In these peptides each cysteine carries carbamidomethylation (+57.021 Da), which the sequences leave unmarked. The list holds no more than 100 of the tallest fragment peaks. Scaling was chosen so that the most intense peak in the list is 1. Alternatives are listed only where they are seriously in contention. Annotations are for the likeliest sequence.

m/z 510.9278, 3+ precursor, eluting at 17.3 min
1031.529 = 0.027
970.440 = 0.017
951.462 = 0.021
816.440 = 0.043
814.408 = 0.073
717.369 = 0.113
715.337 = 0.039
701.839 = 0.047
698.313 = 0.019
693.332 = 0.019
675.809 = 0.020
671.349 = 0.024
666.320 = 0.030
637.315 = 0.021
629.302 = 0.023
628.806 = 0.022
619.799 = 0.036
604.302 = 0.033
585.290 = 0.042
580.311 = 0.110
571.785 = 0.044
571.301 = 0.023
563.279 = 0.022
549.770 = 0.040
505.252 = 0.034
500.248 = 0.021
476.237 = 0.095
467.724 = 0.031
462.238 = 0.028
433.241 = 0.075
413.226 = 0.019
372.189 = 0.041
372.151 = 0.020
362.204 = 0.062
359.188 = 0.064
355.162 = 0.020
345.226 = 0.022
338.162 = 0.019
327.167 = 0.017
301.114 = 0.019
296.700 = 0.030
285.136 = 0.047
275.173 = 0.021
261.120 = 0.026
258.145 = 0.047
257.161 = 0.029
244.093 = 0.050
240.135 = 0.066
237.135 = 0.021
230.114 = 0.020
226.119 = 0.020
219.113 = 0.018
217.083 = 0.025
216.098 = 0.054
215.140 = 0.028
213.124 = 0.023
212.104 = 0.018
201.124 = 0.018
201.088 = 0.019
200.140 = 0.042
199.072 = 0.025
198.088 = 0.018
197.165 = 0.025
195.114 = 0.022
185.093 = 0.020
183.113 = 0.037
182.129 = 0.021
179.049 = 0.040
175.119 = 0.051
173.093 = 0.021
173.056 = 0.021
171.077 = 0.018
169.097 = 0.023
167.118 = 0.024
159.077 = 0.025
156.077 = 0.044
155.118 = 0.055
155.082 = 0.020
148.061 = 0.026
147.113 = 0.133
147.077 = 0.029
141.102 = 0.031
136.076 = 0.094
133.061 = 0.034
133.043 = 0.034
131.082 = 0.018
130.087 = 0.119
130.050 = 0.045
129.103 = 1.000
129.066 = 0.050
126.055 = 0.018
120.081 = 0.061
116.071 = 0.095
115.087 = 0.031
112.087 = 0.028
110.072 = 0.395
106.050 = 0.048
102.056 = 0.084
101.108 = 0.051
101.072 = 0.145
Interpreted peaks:
y1 +K	147.11
y2 +Q	275.17
y3 +S	362.20
y4 +A	433.24
y5 +F	580.31
y6 +H	717.37
y6²⁺	359.19
y7 +V	816.44
y9 +SQ	1031.53
y12²⁺ +GDQ	666.32
y13²⁺ +A	701.84
b2 +KA	200.14
b3 +G	257.16
b4 +D	372.19
b5 +Q	500.25
b7 +SQ	715.34
b8 +V	814.41
b9 +H	951.46
b9²⁺	476.24
b10²⁺ +F	549.77
b11²⁺ +A	585.29
b12²⁺ +S	628.81
y1-H2O	129.10
y1-NH3	130.09
y2-NH3	258.15
y3-NH3²⁺	173.09
y5-NH3	563.28
y10-NH3²⁺	571.79
y11-NH3²⁺	629.30
y13-NH3²⁺	693.33
b2-H2O	182.13
b2-NH3	183.11
b3-NH3	240.14
b4-NH3	355.16
b6-H2O²⁺	285.14
b7-NH3	698.31
b9-NH3²⁺	467.72
b12-H2O²⁺	619.80
a1	101.11
p-NH3³⁺	505.25
internal AG	129.07
internal AS-CO	131.08
internal AS	159.08
internal GD	173.06
internal QS-H2O	198.09
internal QS	216.10
internal FA	219.11
internal VH	237.14
internal DQ	244.09
internal GDQ	301.11
internal AGDQ	372.15
Q immonium	101.07
H immonium	110.07
F immonium	120.08
Top candidate: KAGDQSQVHFASQK (confidence 99%)
Mods: none
Formula: C65H103N21O22
Intensity explained: 72%
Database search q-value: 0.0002
Neutral mass: 1529.762 Da
Order not shown by the fragments: S6-Q7

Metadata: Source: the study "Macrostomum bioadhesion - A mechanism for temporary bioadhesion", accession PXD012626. The sample was prepared from Macrostomum lignano. The sample: strain: DV1; material: tail tissue; extract: deglycosylated. The protease here was Lys-N. The fragmentation method was HCD, and the measurements were made on Q Exactive.